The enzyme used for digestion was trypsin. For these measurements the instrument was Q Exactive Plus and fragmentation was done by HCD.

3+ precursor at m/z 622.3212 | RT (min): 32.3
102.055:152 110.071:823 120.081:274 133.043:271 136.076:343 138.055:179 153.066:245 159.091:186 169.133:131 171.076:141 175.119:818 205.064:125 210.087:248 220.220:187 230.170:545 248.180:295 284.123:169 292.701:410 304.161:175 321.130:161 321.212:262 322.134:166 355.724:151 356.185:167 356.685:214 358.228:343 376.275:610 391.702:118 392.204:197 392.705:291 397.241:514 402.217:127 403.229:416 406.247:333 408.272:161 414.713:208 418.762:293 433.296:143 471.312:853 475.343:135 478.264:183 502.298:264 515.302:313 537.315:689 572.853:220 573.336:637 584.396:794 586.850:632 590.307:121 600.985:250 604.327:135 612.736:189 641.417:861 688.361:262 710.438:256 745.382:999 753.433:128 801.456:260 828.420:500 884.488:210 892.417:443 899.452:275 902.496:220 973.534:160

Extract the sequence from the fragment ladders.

Precursor (3+) at m/z 622.3212: neutral mass 1863.942 Da.

y series read C-terminus first; origin at water plus a proton (19.018):
y1 175.119: +156.101 = R
y2 304.161: +129.042 = E
y3 403.229: +99.068 = V
y4 502.298: +99.069 = V
y5 573.336: +71.038 = A
y6 688.361: +115.025 = D
y7 745.382: +57.021 = G
y8 892.417: +147.035 = M(+15.99)
Going from the last y ion to the whole peptide (MH+): 972.53 = residues left unassigned

Here is the b series, read from the N-terminus and starting from a proton (1.007):
b1 358.228: +357.221 = Q with the terminal +229.16
b2 471.312: +113.084 = L/I
b3 584.396: +113.084 = L/I
b4 641.417: +57.021 = G
b6 902.496: +261.079 = a gap, perhaps C(+57.02) + T, or M(+15.99) + N
b7 973.534: +71.038 = A

These singly charged ions give only part of the sequence: [TMT6plex]-QLLG[gap 261.079]AM[Oxidation]GDAVVER. Read L as L or I.

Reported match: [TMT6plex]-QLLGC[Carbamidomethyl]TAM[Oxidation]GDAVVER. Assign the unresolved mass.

261.079 = C[Carbamidomethyl]T (calculated 261.078)
Total: 1863.939 Da calculated, 1863.942 Da from the precursor.

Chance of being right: 99%
Peak identities: 745.38 -> y7, 641.42 -> b4, 471.31 -> b2, 175.12 -> y1, 584.40 -> b3, 573.34 -> y5, 230.17 -> cleaved tag, 828.42 -> y8-CH4SO, 892.42 -> y8, 403.23 -> y3, 358.23 -> b1, 899.45 -> y9-CH4SO, 133.04 -> C(cam) immonium, 502.30 -> y4, 688.36 -> y6, 600.99 -> prec-CH4SO^3, 902.50 -> b6, 884.49 -> b6-H2O, 304.16 -> y2, 973.53 -> b7, 102.06 -> E immonium